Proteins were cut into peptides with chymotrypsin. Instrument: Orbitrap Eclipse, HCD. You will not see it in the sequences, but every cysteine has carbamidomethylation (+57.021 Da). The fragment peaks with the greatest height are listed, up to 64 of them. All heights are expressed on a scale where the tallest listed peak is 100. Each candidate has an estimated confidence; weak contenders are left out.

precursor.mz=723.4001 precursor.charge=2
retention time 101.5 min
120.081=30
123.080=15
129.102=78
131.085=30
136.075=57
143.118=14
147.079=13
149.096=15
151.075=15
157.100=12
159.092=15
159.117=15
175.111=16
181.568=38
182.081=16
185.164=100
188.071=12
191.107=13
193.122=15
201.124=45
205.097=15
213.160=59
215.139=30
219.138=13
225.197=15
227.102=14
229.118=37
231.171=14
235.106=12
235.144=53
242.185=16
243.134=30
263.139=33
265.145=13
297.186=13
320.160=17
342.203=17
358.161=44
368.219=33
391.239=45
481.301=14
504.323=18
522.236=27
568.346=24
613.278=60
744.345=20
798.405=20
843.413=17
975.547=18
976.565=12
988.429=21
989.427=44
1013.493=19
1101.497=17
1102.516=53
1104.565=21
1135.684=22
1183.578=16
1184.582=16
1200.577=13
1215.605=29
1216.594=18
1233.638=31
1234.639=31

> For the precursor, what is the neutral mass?
1444.786 Da, from (m/z − 1.00728) × 2.

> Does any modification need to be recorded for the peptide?
No modification to report.

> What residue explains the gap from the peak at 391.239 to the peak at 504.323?
That is a gap of 113.084, so it matches leucine or isoleucine (L/I) (residue mass 113.084).

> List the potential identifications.
VLEEGTDVVIKML
Conf.: 0.99
Next best: none found

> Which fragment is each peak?
263.14 -> y2 +ML | 391.24 -> y3 +K | 504.32 -> y4 +I | 975.55 -> y9 | 1233.64 -> y11 +EE | 213.16 -> b2 +VL | 342.20 -> b3 +E | 744.35 -> b7 | 843.41 -> b8 +V | 1216.59 -> y11-NH3 | 185.16 -> a2 | 1234.64 -> y11+i